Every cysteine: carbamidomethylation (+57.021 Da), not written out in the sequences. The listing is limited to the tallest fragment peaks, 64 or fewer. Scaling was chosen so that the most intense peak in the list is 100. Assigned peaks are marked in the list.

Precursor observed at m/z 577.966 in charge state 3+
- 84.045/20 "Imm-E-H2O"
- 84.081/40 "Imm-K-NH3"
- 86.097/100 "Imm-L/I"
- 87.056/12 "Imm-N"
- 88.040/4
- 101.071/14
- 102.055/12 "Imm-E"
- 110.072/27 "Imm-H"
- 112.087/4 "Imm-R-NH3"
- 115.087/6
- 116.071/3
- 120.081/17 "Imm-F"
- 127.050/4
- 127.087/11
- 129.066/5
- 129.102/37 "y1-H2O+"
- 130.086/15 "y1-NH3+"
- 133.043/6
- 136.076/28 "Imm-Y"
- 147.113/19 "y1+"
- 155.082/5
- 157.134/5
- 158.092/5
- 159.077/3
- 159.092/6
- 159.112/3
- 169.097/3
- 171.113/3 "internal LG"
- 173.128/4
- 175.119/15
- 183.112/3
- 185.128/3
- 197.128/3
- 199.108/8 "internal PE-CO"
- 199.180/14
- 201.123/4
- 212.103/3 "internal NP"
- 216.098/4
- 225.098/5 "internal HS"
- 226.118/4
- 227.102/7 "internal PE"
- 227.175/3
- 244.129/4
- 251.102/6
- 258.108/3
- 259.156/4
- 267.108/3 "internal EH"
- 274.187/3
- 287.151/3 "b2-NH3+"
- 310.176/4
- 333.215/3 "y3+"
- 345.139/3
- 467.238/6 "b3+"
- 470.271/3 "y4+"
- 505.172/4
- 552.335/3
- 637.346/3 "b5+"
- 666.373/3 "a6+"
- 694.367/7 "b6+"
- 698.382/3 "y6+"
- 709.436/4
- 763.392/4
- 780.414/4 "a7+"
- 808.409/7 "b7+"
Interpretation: RFYLGGNPEVEHSVK, almost certain, 99%
Mods: none
Formula: C78H118N22O23
Monoisotopic mass: 1730.8740 Da
Explained intensity: 69%
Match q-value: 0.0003
Measured neutral mass: 1730.876 Da
Order taken from the database: R1-Y3, L4-G5, P8-E9, V10-E11, S13-V14

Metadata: Enzyme: trypsin. The data were collected using HCD fragmentation.